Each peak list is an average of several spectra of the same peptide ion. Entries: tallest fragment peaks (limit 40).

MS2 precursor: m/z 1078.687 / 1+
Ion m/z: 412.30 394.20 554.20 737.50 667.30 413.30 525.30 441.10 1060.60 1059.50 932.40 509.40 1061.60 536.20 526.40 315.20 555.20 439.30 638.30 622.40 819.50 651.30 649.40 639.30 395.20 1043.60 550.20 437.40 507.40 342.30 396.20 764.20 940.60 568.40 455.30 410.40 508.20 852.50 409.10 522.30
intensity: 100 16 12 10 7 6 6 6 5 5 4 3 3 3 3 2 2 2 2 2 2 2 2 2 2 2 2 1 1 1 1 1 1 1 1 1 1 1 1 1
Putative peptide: ILDVLIPPAK
Conf.: near certain, 99%
PTMs: none | Explained intensity: 73% | Cleavages seen: 4 of 9 | Protein match: ATP-dependent protease ATPase subunit HslU (hslU, P0A6H5) | Species: Escherichia coli | Stretches of unproven order: I1-D3, P7-K10
Marked peaks: [(394.20, "y4-H2O"), (395.20, "y4-H2O M+1"), (412.30, "y4"), (413.30, "y4 M+1"), (525.30, "y5"), (526.40, "y5 M+1"), (536.20, "b5-H2O"), (554.20, "b5"), (555.20, "b5 M+1"), (638.30, "y6"), (737.50, "y7"), (1060.60, "precursor-H2O")]

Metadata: Species: Escherichia coli. The fragments were produced by CID. Fragments were measured at unit resolution, so match them within 0.5 m/z.